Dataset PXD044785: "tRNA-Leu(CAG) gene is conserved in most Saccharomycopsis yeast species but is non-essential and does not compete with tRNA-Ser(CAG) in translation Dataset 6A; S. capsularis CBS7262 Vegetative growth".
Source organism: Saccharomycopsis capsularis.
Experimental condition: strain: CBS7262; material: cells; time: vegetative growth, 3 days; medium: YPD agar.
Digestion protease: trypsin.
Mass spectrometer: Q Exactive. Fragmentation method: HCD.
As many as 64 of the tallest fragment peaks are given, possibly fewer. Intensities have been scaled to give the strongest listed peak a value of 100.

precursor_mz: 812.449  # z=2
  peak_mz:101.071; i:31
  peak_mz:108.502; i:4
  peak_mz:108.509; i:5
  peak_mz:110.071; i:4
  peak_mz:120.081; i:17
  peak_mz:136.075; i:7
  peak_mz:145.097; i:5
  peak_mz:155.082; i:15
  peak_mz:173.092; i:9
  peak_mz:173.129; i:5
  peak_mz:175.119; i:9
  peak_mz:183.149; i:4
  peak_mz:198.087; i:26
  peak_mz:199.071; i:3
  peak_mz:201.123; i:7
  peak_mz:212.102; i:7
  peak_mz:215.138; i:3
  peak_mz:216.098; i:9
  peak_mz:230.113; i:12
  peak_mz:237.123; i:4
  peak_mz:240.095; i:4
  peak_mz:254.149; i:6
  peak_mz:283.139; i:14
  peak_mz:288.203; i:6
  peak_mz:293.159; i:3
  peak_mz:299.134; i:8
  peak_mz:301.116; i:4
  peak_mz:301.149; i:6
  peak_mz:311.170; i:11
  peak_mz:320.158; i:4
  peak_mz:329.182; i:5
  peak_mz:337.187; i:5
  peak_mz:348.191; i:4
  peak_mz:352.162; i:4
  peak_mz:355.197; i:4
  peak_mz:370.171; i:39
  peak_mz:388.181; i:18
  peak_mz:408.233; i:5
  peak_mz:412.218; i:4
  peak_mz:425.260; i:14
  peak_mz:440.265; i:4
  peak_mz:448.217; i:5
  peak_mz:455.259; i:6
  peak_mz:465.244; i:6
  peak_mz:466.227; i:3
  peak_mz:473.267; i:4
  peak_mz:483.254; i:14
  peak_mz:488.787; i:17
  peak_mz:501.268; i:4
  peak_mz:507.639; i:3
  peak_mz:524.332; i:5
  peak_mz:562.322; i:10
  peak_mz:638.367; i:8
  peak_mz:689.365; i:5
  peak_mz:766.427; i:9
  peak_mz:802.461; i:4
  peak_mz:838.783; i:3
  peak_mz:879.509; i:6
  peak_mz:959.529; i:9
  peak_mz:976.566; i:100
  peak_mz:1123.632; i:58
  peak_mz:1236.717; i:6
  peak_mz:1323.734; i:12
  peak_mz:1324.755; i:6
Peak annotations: y8+ = 976.566, y9+ = 1123.632, b4-H2O+ = 370.171, imm(Q) = 101.071, int QS-H2O = 198.087, b4+ = 388.181, y8++ = 488.787, imm(F) = 120.081, b2-H2O+ = 155.082, b5-H2O+ = 483.254, y3+ = 425.260, b3-H2O+ = 283.139, y11+ = 1323.734, int TQ = 230.113, int QSI-H2O = 311.170, y9++ = 562.322, y6+ = 766.427, int QS = 216.098, b2+ = 173.092, y1+ = 175.119, y8-NH3+ = 959.529, y5+ = 638.367, int TQ-H2O = 212.102, int SI = 201.123, b3+ = 301.149, int LQNV = 455.259, y7+ = 879.509, y2+ = 288.203, y10+ = 1236.717, int QSI = 329.182, y3-NH3+ = 408.233, int SI-CO = 173.129, y4+ = 524.332, a2+ = 145.097, int SIF = 348.191, y7++ = 440.265, b5+ = 501.268, imm(H) = 110.071, a5+ = 473.267
Interpretation: ATQSIFPLQNVHIR
Confidence in the match: 0.99
Mods: none | Theoretical neutral mass: 1622.8893 Da | Cleavages seen: 12 of 13 | Protein match: Small ribosomal subunit protein eS1 (RPS1, A0AAV5QIK4) | Residues: 200-213 | Residues the ladder does not order: A1-T2